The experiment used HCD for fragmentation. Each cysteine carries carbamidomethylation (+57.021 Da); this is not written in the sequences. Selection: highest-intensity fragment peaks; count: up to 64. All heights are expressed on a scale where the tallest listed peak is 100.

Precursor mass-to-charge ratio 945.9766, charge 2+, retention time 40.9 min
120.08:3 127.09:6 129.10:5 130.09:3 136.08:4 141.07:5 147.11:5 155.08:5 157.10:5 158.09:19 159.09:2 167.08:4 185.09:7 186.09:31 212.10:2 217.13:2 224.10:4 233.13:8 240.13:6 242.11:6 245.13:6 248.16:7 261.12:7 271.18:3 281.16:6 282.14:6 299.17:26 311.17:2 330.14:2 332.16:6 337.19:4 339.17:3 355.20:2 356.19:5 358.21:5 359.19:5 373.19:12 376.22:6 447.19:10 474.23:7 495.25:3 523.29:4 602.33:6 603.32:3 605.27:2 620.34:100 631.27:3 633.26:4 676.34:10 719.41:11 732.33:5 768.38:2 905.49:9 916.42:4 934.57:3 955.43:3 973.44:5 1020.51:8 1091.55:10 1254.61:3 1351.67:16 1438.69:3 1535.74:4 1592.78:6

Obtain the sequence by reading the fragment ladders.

Precursor record: m/z 945.9766 | charge 2+ | neutral mass 1889.939 Da.

For the y series, read from the C-terminus and start from water plus a proton (19.018):
y1 147.11: +128.09 = K
y2 248.16: +101.05 = T
y3 376.22: +128.06 = Q
y5 620.34: +244.12 = a gap that may be F + P, or L/I + M (this step gives no order)
y6 719.41: +99.07 = V
y7 905.49: +186.08 = W
y8 1020.51: +115.02 = D
y9 1091.55: +71.04 = A
y10 1254.61: +163.06 = Y
y11 1351.67: +97.06 = P
y12 1438.69: +87.02 = S
y13 1535.74: +97.05 = P
y14 1592.78: +57.04 = G
From the final y ion to the whole peptide (MH+): 298.17 = a stretch that the mass alone does not identify

b-ion ladder, read starting at the N-terminus, from a single proton (1.007):
b2 186.09: +185.08 = a gap that may be A + N, or G + Q (this step gives no order)
b3 299.17: +113.08 = L/I
b4 356.19: +57.02 = G

The steps fix [gap 185.08]LGPSPYADWV[gap 244.12]QTK, where a mass stands for residues that they leave open. Leu and Ile weigh the same, so both are written L.

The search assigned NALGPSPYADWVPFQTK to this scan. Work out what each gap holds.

Gap 185.08 -> NA (185.080)
Gap 244.12 -> PF (244.121)
Peptide mass: 1889.931 Da (calculated).

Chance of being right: 99%
Peaks accounted for:
120.08	F immonium
127.09	internal GP-CO
129.10	y1-H2O
130.09	y1-NH3
136.08	Y immonium
147.11	y1
155.08	internal GP
157.10	internal PS-CO
158.09	a2
159.09	W immonium
167.08	internal PS-H2O
185.09	internal PS
186.09	b2
217.13	internal PF-CO
224.10	internal GPS-H2O
233.13	internal PY-CO
242.11	internal GPS
245.13	internal PF
248.16	y2
261.12	internal PY
271.18	a3
281.16	b3-H2O
282.14	b3-NH3
299.17	b3
332.16	internal PYA
339.17	b4-NH3
355.20	internal LGPS
356.19	b4
358.21	y3-H2O
359.19	y3-NH3
373.19	internal PFQ
376.22	y3
447.19	internal PYAD
474.23	internal PFQT
602.33	y5-H2O
620.34	y5
631.27	internal PSPYAD
633.26	internal PYADW
676.34	y11 2+
719.41	y6
732.33	internal PYADWV
768.38	y13 2+
905.49	y7
1020.51	y8
1091.55	y9
1254.61	y10
1351.67	y11
1438.69	y12
1535.74	y13
1592.78	y14